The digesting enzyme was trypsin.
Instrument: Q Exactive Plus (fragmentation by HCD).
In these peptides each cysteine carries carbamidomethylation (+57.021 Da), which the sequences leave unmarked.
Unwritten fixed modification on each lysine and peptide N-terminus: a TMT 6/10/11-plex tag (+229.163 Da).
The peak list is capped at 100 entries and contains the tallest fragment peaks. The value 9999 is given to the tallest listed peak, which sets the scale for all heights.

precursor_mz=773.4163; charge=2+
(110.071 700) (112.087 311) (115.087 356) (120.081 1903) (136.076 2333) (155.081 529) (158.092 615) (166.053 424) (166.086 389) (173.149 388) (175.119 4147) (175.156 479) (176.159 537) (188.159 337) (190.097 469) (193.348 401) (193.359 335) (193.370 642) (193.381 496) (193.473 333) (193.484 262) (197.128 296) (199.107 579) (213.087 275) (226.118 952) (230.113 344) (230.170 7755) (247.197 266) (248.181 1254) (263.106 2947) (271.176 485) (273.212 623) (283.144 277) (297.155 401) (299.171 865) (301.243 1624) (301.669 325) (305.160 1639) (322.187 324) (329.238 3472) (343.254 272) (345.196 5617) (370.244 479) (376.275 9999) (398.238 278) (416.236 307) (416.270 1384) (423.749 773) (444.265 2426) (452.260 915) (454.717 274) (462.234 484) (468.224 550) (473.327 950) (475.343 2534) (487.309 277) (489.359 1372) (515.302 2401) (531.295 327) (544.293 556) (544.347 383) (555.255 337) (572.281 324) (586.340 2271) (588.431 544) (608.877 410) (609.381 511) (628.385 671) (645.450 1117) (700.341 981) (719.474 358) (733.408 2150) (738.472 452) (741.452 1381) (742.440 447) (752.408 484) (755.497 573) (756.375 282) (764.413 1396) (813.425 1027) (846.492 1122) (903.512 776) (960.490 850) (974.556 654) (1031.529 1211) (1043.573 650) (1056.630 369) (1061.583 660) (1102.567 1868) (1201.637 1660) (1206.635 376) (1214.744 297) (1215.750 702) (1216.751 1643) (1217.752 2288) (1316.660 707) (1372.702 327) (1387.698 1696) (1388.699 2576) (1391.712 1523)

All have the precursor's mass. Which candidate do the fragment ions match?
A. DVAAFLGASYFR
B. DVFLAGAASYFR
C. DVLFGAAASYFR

Answer: A

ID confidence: 0.99
Fragment annotation: y1+ +R (175.119), y2+ +F (322.187), y4+ +SY (572.281), y6+ +GA (700.341), y7+ +L (813.425), y8+ +F (960.490), y9+ +A (1031.529), y10+ +A (1102.567), y11+ +V (1201.637), b1+ +D (345.196), b2+ +V (444.265), b3+ +A (515.302), b4+ +A (586.340), b5+ +F (733.408), b6+ +L (846.492), b7+ +G (903.512), b8+ +A (974.556), b9+ +S (1061.583), y1-NH3+ (158.092), y2-NH3+ (305.160), y3-NH3+ (468.224), y4-NH3+ (555.255), b9-H2O+ (1043.573), b10-H2O+ (1206.635), a2+ (416.270), a3+ (487.309), parent-H2O++ (764.413), Imm-R-NH3 (112.087), Imm-F (120.081), Imm-Y (136.076), intact tag (230.170)